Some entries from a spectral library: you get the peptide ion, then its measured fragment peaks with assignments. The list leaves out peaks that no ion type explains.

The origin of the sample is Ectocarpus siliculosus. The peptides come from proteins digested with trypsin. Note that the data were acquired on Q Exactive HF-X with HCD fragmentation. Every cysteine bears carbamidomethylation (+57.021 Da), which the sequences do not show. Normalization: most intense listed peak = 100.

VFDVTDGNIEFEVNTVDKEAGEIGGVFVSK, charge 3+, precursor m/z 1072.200
234.14 ... 12 y2
247.14 ... 27 b2
263.10 ... 10 FD internal
298.14 ... 5 DVT-H2O internal
316.15 ... 6 DVT internal
333.21 ... 9 y3
334.17 ... 3 a3
362.17 ... 100 b3
388.14 ... 5 TDGN internal
431.18 ... 3 DVTD internal
433.24 ... 17 a4
461.24 ... 10 b4
463.22 ... 6 FDVT internal
480.28 ... 20 y4
544.27 ... 5 b5-H2O
562.28 ... 5 b5
579.35 ... 3 y5
636.37 ... 5 y6
659.30 ... 3 b6-H2O
660.86 ... 4 y13^2+
677.31 ... 4 b6
693.39 ... 22 y7
806.48 ... 13 y8
818.42 ... 3 y16^2+
831.36 ... 4 b8-NH3
848.37 ... 3 b8
875.45 ... 7 y17^2+
924.99 ... 6 y18^2+
935.50 ... 3 y9
943.44 ... 3 b9-H2O
944.44 ... 4 b9-NH3
961.46 ... 7 b9
989.51 ... 6 y19^2+
992.54 ... 15 y10
1054.52 ... 4 y20-NH3^2+
1063.04 ... 15 y20^2+
1118.56 ... 5 y21-H2O^2+
1119.05 ... 9 y21-NH3^2+
1127.57 ... 26 y21^2+
1184.11 ... 13 y22^2+
1192.62 ... 10 y12
1241.13 ... 7 y23^2+
1261.13 ... 4 y24-NH3^2+
1269.64 ... 24 y24^2+
1320.71 ... 13 y13
1327.14 ... 20 y25^2+
1327.64 ... 35 y25^2+ isotope
1368.67 ... 6 y26-H2O^2+
1377.66 ... 43 y26^2+
1418.68 ... 3 y27-NH3^2+
1427.19 ... 8 y27^2+
1435.74 ... 13 y14
1484.71 ... 17 y28^2+
1635.86 ... 6 y16
1749.91 ... 11 y17
1848.96 ... 6 y18
1978.00 ... 4 y19
2125.06 ... 4 y20
Certainty: high, 99%